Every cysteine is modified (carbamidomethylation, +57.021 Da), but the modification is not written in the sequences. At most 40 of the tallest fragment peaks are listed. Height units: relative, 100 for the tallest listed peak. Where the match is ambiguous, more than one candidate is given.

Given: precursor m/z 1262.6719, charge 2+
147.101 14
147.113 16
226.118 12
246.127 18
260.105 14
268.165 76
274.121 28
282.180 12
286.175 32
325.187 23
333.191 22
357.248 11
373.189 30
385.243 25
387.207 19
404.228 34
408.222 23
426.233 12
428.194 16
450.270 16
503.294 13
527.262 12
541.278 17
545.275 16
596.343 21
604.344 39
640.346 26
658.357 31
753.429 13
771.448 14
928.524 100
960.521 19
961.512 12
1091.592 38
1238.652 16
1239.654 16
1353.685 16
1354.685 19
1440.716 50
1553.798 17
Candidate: ANKATLVCLISDFYPGAVTVAWK, probable
Modified residues: only the fixed ones; Elemental formula: C117H182N28O32S; Calculated monoisotopic mass: 2523.3196 Da; Mass error: +3.8 ppm; Matched intensity: 65%; Cleavages seen: 11 of 22; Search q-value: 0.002; Measured neutral mass: 2523.329 Da; Specificity: one end was not made by the enzyme
Ions assigned: 147.113 [y1]; 333.191 [y2]; 404.228 [y3]; 503.294 [y4]; 604.344 [y5]; 928.524 [y9]; 1091.592 [y10]; 1238.652 [y11]; 1353.685 [y12]; 1440.716 [y13]; 1553.798 [y14]; 387.207 [y3-NH3]; 226.118 [internal PGA]; 268.165 [internal ATL-H2O]; 286.175 [internal ATL]; 325.187 [internal PGAV]; 373.189 [internal LVC]; 385.243 [internal ATLV]; 426.233 [internal PGAVT]; 1239.654 [y11 iso1]; 1354.685 [y12 iso1]

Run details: The study's record names Mycobacterium tuberculosis and Homo sapiens. Sample conditions: extract: FASP tryptic digest. enzyme=trypsin. Instrument: Q Exactive (fragmentation by HCD).